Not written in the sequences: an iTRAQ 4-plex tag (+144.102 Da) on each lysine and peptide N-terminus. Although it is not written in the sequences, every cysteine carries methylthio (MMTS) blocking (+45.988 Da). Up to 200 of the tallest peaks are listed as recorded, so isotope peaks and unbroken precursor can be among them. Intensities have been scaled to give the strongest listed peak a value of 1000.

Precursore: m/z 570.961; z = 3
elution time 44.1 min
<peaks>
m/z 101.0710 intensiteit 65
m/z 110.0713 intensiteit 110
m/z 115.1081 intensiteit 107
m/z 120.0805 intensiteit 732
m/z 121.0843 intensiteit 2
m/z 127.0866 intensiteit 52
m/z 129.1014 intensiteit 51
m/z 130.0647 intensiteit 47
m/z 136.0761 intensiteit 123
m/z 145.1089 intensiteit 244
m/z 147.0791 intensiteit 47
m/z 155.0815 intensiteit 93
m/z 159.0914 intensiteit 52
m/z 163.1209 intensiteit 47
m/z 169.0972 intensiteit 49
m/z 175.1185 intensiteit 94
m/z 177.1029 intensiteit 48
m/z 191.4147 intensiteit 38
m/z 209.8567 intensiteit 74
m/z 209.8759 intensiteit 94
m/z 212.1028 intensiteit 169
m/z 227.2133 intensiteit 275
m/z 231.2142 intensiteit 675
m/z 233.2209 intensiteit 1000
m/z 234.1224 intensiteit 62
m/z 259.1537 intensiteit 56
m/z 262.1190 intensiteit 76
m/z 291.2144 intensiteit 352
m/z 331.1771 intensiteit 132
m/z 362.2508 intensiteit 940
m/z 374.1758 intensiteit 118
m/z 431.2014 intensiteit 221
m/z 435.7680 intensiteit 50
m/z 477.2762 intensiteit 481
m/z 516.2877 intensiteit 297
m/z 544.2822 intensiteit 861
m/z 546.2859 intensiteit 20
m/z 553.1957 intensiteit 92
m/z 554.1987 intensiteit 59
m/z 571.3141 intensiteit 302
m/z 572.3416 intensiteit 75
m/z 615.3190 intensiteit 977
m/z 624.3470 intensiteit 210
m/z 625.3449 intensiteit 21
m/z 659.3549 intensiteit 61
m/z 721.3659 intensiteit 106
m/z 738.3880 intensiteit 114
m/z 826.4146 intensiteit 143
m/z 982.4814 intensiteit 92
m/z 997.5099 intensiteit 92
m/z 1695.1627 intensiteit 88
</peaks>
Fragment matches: 291.2144 y1 +K, 362.2508 y2 +A, 477.2762 y3 +D, 624.3470 y4 +F, 738.3880 y5 +N, 259.1537 b1 +N, 374.1758 b2 +D, 431.2014 b3 +G, 544.2822 b4 +L, 615.3190 b5 +A, 826.4146 b8 +PGG, 721.3659 y5-NH3, 982.4814 y8-NH3, 516.2877 a4, 127.0866 internal PG-CO, 155.0815 internal PG, 169.0972 internal AP, 212.1028 internal PGG, 234.1224 internal FN-CO, 262.1190 internal FN, 120.0805 F immonium, 145.1089 tag ion, 115.1081 reporter ion, 121.0843 F immonium iso1, 625.3449 y4 iso1
Peptide call: NDGLAPGGFNFDAK
How sure: secure, 99%
Lower-ranked matches: n/a
Mods: only the fixed ones | Matched intensity: 63% | Cleavages seen: 11 of 13 | Precursor neutral mass: 1709.861 Da | Order not fixed by the main ion series: P6-G8

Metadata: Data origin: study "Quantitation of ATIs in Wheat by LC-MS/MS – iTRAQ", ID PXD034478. The study covers Triticum aestivum and Triticum turgidum subsp. durum. Sample conditions: material: wholemeal flour (grain); extract: total extractable protein (50% 1-propanol, Tris-HCl, DTT), tryptic peptides; itraq mix: control cultivar (114, 116) and ATI-silenced line (115, 117). The proteins were cleaved with trypsin. Instrument of acquisition: Q Exactive HF.